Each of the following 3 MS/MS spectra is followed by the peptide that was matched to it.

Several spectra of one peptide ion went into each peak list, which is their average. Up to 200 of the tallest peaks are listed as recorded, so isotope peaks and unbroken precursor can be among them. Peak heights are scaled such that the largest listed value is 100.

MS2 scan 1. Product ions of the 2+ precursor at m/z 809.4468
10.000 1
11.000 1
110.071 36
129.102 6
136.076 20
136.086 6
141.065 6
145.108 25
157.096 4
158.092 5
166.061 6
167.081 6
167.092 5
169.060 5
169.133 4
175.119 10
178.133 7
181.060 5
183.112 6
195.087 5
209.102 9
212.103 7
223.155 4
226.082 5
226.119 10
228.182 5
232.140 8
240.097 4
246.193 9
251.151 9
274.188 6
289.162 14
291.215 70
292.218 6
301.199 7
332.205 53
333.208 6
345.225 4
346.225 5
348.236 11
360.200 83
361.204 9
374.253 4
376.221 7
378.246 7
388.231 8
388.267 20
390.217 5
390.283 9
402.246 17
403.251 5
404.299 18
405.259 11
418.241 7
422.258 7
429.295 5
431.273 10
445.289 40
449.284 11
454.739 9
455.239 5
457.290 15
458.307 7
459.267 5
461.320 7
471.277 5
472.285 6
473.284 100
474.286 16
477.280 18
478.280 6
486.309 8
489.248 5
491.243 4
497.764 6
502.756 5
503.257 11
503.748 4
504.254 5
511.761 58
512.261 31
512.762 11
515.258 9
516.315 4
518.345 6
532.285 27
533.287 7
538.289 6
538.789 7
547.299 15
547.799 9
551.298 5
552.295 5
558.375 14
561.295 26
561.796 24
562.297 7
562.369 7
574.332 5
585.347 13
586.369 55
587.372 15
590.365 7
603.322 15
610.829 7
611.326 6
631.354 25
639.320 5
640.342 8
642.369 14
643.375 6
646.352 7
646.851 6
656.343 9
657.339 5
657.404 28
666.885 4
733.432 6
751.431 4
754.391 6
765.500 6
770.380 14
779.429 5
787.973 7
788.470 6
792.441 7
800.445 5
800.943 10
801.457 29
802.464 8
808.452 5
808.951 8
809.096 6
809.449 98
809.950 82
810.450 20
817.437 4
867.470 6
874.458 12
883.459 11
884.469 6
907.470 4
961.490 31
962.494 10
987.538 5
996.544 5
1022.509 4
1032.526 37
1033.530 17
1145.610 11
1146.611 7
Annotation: 175.119 y1 +R; 274.188 y2 +V; 418.241 y4 +SG; 532.285 y5 +N; 631.354 y6 +V; 801.457 y8 +GI; 961.490 y9 +C[+57.0215]; 1032.526 y10 +A; 1145.610 y11 +L; 232.140 b1 +[+144.1021]-S; 289.162 b2 +G; 360.200 b3 +A; 473.284 b4 +L; 586.369 b5 +L; 657.404 b6 +A; 817.437 b7 +C[+57.0215]; 874.458 b8 +G; 987.538 b9 +I; 158.092 y1-17; 515.258 y5-17; 332.205 a3; 445.289 a4; 558.375 a5; 800.445 parent-18^2; 809.449 parent^2; 129.102 internal GV-28; 157.096 internal GV; 145.108 intact tag; 333.208 a3 iso1; 361.204 b3 iso1; 474.286 b4 iso1; 533.287 y5 iso1; 587.372 b5 iso1; 802.464 y8 iso1; 809.950 parent^2 iso1; 810.450 parent^2 iso2; 962.494 y9 iso1; 1033.530 y10 iso1; 1146.611 y11 iso1
Candidate peptides:
1) [+144.1021]-SGALLAC[+57.0215]GIVNSGVR	99%
Calculated mass: 1616.8790 Da
Order taken from the database: S12-G13

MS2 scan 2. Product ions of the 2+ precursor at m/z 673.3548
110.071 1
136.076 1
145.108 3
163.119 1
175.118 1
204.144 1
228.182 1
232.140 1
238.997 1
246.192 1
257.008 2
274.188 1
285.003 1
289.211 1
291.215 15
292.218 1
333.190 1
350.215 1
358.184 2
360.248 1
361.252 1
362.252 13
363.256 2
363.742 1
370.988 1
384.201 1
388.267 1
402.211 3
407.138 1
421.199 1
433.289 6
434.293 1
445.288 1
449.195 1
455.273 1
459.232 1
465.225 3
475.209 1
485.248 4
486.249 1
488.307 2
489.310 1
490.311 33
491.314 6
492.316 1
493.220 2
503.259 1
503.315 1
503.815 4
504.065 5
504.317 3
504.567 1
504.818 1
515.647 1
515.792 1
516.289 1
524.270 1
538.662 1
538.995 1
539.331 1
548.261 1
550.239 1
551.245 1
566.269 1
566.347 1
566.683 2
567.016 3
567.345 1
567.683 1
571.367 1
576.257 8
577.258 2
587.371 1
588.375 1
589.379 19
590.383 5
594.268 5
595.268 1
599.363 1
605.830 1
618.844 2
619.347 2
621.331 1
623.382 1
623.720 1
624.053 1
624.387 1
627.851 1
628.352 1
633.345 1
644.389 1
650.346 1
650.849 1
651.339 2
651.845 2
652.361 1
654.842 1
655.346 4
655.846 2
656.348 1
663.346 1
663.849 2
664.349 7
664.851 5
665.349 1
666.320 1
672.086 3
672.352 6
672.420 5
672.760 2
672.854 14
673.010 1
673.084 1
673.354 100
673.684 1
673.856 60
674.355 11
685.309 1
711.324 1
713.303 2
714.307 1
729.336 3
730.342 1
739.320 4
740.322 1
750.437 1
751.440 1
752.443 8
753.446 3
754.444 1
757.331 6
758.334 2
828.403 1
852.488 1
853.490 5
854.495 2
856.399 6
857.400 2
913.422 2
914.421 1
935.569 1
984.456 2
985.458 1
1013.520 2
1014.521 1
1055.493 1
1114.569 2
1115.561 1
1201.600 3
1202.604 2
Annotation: 291.215 y1 +K[+144.1021]; 362.252 y2 +A; 433.289 y3 +A; 490.311 y4 +G; 589.379 y5 +V; 752.443 y6 +Y; 853.490 y7 +T; 1013.520 y8 +C[+57.0215]; 1114.569 y9 +T; 232.140 b1 +[+144.1021]-S; 333.190 b2 +T; 493.220 b3 +C[+57.0215]; 594.268 b4 +T; 757.331 b5 +Y; 856.399 b6 +V; 913.422 b7 +G; 984.456 b8 +A; 1055.493 b9 +A; 274.188 y1-17; 475.209 b3-18; 576.257 b4-18; 739.320 b5-18; 204.144 a1; 465.225 a3; 566.269 a4; 729.336 a5; 828.403 a6; 664.349 parent-18^2; 673.354 parent^2; 136.076 immonium Y; 145.108 intact tag; 292.218 y1 iso1; 363.256 y2 iso1; 434.293 y3 iso1; 491.314 y4 iso1; 492.316 y4 iso2; 577.258 b4-18 iso1; 590.383 y5 iso1; 595.268 b4 iso1; 664.851 parent-18^2 iso1; 665.349 parent-18^2 iso2; 673.856 parent^2 iso1; 674.355 parent^2 iso2; 730.342 a5 iso1; 740.322 b5-18 iso1; 753.446 y6 iso1; 754.444 y6 iso2; 758.334 b5 iso1; 854.495 y7 iso1; 857.400 b6 iso1; 914.421 b7 iso1; 985.458 b8 iso1; 1014.521 y8 iso1; 1115.561 y9 iso1
Candidate peptides:
1) [+144.1021]-STC[+57.0215]TYVGAAK[+144.1021]	99%
Calculated mass: 1344.6951 Da
Order taken from the database: none

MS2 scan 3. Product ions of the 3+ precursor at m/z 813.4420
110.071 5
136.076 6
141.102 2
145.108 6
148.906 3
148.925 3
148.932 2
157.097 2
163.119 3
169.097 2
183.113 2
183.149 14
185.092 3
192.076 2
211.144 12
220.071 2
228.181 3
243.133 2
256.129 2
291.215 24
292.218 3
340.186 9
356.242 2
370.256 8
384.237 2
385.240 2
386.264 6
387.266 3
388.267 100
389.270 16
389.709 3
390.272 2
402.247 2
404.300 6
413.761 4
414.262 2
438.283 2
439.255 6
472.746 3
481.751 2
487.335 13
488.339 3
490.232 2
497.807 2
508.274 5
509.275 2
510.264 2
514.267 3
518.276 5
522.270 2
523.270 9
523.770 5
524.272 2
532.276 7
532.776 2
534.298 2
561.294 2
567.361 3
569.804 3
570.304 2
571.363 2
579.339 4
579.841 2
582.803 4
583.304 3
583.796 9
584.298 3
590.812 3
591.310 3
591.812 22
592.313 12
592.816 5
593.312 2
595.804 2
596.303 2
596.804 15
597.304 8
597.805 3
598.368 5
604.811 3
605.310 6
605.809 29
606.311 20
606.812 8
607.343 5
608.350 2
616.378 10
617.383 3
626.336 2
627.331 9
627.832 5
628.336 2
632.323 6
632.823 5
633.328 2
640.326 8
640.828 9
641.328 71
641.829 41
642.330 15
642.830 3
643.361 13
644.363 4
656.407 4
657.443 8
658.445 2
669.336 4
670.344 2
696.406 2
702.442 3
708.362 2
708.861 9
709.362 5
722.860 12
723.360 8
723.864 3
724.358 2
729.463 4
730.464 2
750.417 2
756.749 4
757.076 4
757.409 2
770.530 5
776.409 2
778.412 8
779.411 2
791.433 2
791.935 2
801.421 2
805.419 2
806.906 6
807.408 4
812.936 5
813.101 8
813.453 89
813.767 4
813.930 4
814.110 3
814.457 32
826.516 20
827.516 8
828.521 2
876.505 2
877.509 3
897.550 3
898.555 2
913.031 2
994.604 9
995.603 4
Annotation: 291.215 y1 +K[+144.1021]; 388.267 y2 +P; 487.335 y3 +V; 616.378 y4 +E; 729.463 y5 +L; 826.516 y6 +P; 413.761 y6^2; 897.550 y7 +A; 994.604 y8 +P; 497.807 y8^2; 579.339 y9^2 +Y; 778.412 b4; 389.709 b4^2; 481.751 b6^2 +PS; 532.276 b7^2 +T; 605.809 b8^2 +F; 641.328 b9^2 +A; 722.860 b10^2 +Y; 806.906 b12^2 +PA; 370.256 y2-18; 598.368 y4-18; 472.746 b6-18^2; 523.270 b7-18^2; 596.804 b8-18^2; 632.323 b9-18^2; 750.417 a4; 141.102 internal PA-28; 157.097 internal PS-28; 169.097 internal PA; 183.149 internal PL-28; 185.092 internal PS; 211.144 internal PL; 243.133 internal LE; 340.186 internal PLE; 439.255 internal PLEV; 508.274 internal PAPLE; 607.343 internal PAPLEV; 136.076 immonium Y; 145.108 intact tag; 292.218 y1 iso1; 389.270 y2 iso1; 390.272 y2 iso2; 414.262 y6^2 iso1; 488.339 y3 iso1; 509.275 internal PAPLE iso1; 523.770 b7-18^2 iso1; 524.272 b7-18^2 iso2; 532.776 b7^2 iso1; 579.841 y9^2 iso1; 597.304 b8-18^2 iso1; 597.805 b8-18^2 iso2; 606.311 b8^2 iso1; 606.812 b8^2 iso2; 608.350 internal PAPLEV iso1; 617.383 y4 iso1; 632.823 b9-18^2 iso1; 633.328 b9-18^2 iso2; 641.829 b9^2 iso1; 642.330 b9^2 iso2; 642.830 b9^2 iso3; 723.360 b10^2 iso1; 723.864 b10^2 iso2; 724.358 b10^2 iso3; 730.464 y5 iso1; 779.411 b4 iso1; 807.408 b12^2 iso1; 827.516 y6 iso1; 828.521 y6 iso2; 898.555 y7 iso1; 995.603 y8 iso1
Candidate peptides:
1) [+144.1021]-SNC[+57.0215]K[+144.1021]PSTFAYPAPLEVPK[+144.1021]	99%
Calculated mass: 2437.3041 Da
Order taken from the database: S1-K4, P5-S6

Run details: Sample species: Plasmodium falciparum. The technique used to fragment the peptides was HCD.